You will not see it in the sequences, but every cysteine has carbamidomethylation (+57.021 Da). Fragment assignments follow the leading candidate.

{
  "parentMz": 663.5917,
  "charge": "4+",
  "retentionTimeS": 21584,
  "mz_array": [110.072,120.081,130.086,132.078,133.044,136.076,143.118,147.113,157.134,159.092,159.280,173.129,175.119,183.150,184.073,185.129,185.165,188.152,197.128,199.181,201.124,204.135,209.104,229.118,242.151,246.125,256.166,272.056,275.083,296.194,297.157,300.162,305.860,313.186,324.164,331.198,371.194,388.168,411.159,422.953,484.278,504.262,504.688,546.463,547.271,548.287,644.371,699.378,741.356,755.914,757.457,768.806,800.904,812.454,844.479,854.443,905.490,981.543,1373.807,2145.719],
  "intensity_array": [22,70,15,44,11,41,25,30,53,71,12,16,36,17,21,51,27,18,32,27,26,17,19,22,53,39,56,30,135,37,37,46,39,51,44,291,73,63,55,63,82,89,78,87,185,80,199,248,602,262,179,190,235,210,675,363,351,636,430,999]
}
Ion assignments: 741.356 = y7, 854.443 = y8, 331.198 = y3, 547.271 = y5, 275.083 = b2, 159.092 = imm. W, 120.081 = imm. F, 388.168 = b3, 256.166 = int(LAA), 242.151 = int(AAV), 313.186 = y3-H2O, 147.113 = y1, 110.072 = imm. H, 130.086 = y1-NH3, 133.044 = imm. C(cam)
Leading candidate: NCLAAVVFSHVLAQTWLGHTDPSK - 0.90
Chemical formula: C119H183N33O34S | Calculated monoisotopic mass: 2650.3326 Da | Explained intensity: 25% | Protein's organism: Toxoplasma gondii | Measured neutral mass: 2650.338 Da | Order not shown by the fragments: N1-C2, A4-W16, G18-H19, T20-D21, P22-S23

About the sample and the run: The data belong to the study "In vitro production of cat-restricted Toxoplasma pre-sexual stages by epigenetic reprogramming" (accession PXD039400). Organisms in this study: Homo sapiens and Toxoplasma gondii RH. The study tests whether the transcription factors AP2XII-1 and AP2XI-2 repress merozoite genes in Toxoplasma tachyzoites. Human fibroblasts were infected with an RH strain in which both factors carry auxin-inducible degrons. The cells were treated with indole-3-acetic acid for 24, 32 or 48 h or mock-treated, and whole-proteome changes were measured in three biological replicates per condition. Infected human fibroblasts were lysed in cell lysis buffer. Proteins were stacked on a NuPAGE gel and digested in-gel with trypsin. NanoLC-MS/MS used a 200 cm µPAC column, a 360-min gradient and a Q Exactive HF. Sample details: strain: RH AP2XII-1 mAID / AP2XI-2 mAID; material: infected human foreskin fibroblast cells; genotype: AP2XII-1 and AP2XI-2 conditional double knockdown (auxin-inducible degron); treatment: indole-3-acetic acid (AP2 depletion); time: 48 h; medium: DMEM with 10% fetal bovine serum. Digestion protease: trypsin. Spectra were acquired on Q Exactive HF.